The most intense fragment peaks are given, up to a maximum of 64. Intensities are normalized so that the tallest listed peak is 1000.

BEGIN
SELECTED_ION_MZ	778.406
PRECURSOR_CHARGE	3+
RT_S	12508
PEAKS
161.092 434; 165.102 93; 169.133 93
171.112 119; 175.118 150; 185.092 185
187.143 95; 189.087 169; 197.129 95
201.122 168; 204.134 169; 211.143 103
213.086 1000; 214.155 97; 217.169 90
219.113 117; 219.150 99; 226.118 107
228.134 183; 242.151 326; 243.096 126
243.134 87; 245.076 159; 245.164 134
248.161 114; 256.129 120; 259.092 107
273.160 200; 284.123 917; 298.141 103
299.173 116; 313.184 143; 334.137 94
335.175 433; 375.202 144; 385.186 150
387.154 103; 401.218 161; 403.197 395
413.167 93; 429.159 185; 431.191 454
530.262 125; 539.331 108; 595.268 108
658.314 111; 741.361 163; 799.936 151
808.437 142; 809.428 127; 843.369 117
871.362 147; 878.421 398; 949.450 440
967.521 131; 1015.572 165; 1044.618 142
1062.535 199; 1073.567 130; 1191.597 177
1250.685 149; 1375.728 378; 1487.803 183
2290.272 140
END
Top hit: TSPDAFVQLALQLAHYKDMGK, 0.90
PTMs: none
Elemental formula: C105H165N27O31S
Calculated mass: 2332.1886 Da
Matched intensity: 36%
Bonds covered: 9 of 20
Taxon: Homo sapiens
Measured neutral mass: 2332.196 Da
Order not fixed by the main ion series: T1-S2, P3-V7, L9-Q12, Y16-D18, G20-K21
Labelled peaks: y(2) 204.134; y(3) 335.175; y(6) 741.361; y(7) 878.421; y(8) 949.450; y(9) 1062.535; y(13) 1487.803; y(14)^2 808.437; b(2) 189.087; a(2) 161.092; internal PDA 284.123; internal DAF 334.137; internal FVQ 375.202; internal PDAF 431.191; internal PDAFV 530.262

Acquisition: Taxon: Homo sapiens. Sample conditions: material: colon mucosa biopsy; clinical group: rheumatoid arthritis, gastrointestinal healthy; method: label-free LC-MS/MS, Q Exactive Plus, positive DDA. The digestion used trypsin. MS2 fragmentation method: HCD.